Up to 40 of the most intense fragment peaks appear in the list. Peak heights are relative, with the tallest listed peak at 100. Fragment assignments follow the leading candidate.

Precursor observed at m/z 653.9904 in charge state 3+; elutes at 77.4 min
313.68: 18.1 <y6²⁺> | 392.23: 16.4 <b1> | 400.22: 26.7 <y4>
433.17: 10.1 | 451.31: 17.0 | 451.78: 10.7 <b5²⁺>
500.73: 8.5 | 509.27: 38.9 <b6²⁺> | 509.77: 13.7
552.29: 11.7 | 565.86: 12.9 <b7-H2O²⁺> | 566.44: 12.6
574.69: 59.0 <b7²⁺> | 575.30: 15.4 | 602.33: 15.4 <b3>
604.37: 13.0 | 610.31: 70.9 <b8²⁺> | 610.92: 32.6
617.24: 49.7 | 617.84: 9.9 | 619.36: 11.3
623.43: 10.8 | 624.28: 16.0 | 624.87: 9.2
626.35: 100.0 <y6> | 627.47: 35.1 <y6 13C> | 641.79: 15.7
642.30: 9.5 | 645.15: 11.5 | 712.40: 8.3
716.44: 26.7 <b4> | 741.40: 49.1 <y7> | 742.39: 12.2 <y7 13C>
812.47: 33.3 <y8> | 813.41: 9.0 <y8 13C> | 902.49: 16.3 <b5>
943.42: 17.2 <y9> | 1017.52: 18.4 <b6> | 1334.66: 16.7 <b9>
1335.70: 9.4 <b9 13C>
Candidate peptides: {"(tmtpro)-SPLNWDMADPEPAGR": "near certain"}
PTMs: a TMTpro tag on the N-terminus; Elemental formula: C79[13C]7H131N21[15N]2O27S; Precursor mass error: +0.6 ppm; Explained intensity: 68%; Bond coverage: 9 of 14; Precursor neutral mass: 1958.949 Da; Stretches of unproven order: P2-L3, P10-E11, P12-R15

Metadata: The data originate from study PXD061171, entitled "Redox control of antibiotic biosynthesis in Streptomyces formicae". The sample was obtained from Streptomyces formicae. Sample conditions: material: whole-cell biomass; medium: SFM agar; time: 5 days growth. Proteins were proteolysed with trypsin. These are CID spectra acquired on Orbitrap Eclipse. Fragment m/z values are accurate only to about 0.5.